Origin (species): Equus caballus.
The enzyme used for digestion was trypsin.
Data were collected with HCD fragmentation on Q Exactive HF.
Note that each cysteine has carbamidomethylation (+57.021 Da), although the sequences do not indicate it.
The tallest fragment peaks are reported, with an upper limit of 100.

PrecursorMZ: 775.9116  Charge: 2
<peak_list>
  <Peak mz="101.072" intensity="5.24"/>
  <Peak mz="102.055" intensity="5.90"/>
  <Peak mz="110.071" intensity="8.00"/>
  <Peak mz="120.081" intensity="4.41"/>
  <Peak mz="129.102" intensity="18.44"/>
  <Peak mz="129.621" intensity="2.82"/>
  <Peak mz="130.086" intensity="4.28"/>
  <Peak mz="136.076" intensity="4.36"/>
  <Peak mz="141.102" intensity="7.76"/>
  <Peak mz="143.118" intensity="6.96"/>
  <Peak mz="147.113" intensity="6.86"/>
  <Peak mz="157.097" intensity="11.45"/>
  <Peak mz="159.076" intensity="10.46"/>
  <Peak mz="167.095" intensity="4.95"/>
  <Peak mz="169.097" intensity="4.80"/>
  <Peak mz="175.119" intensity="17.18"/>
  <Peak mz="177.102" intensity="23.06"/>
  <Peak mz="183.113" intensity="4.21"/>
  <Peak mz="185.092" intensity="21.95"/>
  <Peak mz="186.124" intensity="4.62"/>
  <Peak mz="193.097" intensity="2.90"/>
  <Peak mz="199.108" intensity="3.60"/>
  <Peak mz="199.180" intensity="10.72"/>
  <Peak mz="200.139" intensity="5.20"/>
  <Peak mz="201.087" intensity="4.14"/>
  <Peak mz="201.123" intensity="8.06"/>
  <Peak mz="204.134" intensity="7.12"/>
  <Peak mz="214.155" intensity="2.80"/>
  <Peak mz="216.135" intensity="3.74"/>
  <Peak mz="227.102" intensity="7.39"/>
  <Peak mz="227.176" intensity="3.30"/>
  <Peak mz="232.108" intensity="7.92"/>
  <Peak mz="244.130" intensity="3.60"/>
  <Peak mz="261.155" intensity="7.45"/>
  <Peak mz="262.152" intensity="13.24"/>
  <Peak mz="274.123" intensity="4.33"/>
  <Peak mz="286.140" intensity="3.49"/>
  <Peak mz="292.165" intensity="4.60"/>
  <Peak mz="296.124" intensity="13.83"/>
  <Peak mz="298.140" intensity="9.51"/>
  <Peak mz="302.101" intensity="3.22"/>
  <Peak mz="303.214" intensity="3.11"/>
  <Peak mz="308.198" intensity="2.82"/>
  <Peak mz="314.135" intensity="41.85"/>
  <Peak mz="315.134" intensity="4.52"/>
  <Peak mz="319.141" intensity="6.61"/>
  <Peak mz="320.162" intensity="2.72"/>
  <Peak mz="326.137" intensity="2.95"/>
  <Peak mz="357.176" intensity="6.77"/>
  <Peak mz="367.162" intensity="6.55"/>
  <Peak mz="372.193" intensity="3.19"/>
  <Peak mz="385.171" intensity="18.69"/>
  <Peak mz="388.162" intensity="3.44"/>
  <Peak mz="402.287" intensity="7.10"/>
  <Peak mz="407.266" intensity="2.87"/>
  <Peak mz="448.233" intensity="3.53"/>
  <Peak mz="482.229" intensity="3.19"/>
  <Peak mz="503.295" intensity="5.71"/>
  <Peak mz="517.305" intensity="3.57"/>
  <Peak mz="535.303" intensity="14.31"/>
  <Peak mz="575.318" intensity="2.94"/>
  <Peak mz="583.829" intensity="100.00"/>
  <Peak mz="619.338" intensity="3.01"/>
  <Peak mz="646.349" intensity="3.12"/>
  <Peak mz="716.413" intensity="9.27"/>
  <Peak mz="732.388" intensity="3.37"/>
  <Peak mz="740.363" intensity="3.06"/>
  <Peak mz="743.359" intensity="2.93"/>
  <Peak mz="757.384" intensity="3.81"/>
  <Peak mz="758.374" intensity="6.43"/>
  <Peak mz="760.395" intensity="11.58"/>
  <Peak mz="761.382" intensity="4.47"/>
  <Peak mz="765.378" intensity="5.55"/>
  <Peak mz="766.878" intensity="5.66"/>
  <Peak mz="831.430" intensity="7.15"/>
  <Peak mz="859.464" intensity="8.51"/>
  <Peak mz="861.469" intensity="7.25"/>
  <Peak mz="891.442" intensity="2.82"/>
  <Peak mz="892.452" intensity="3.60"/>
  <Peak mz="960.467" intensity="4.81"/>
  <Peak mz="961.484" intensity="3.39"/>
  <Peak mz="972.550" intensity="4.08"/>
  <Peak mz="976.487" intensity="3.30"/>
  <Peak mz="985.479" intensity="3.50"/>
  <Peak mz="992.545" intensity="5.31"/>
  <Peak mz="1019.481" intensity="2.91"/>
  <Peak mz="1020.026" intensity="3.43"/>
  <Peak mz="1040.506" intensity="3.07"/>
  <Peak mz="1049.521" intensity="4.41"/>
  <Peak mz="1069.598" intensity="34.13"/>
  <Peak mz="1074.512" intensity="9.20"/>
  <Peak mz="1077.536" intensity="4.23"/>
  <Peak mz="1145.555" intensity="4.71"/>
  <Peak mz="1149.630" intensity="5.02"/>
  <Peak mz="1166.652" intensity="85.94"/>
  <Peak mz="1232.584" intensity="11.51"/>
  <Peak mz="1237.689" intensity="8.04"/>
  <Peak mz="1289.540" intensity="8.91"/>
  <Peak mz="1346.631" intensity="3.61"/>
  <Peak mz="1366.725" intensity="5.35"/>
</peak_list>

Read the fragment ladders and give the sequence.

Precursor neutral mass is 1549.809 Da (m/z 775.9116, charge state 2+).

From the C-terminus, the y series, with water plus one proton (19.018) as its origin:
y1 175.119: +156.101 = R
y2 303.214: +128.095 = K
y3 402.287: +99.073 = V
y4 517.305: +115.018 = D
y5 646.349: +129.044 = E
y6 760.395: +114.046 = N
y7 859.464: +99.069 = V
y8 972.550: +113.086 = L/I
y9 1069.598: +97.048 = P
y10 1166.652: +97.054 = P
y11 1237.689: +71.037 = A
y12 1366.725: +129.036 = E
Interval from the last y ion to the full peptide (MH+): 184.09 = a gap that may be P + S (this step gives no order)

Here is the b series, read from the N-terminus and starting from a proton (1.007):
b2 185.092: +184.085 = a gap that may be P + S (this step gives no order)
b3 314.135: +129.043 = E
b4 385.171: +71.036 = A
b5 482.229: +97.058 = P

Reading, N- to C-terminus: [184.085]EAPPLVNEDVKR (unresolved stretches are given as masses). Leu and Ile weigh the same, so both are written L.

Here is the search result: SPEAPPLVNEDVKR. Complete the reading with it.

The gap of 184.085 is SP, calculated 184.085.
Whole peptide: calculated 1549.810 Da, measured 1549.809.

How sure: 99%
Fragment assignments:
102.06 Imm-E
141.10 int AP-CO
157.10 a2
169.10 int AP
175.12 y1
185.09 b2
199.11 int PE-CO
201.09 int EA
227.10 int PE
286.14 a3
296.12 b3-H2O
298.14 int PEA
303.21 y2
308.20 int PPL
314.14 b3
357.18 a4
367.16 b4-H2O
385.17 b4
402.29 y3
407.27 int PPLV
482.23 b5
517.31 y4
535.30 y9++
575.32 y10-NH3++
583.83 y10++
646.35 y5
732.39 y13++
743.36 y6-NH3
760.40 y6
859.46 y7
972.55 y8
1069.60 y9
1149.63 y10-NH3
1166.65 y10
1237.69 y11
1366.73 y12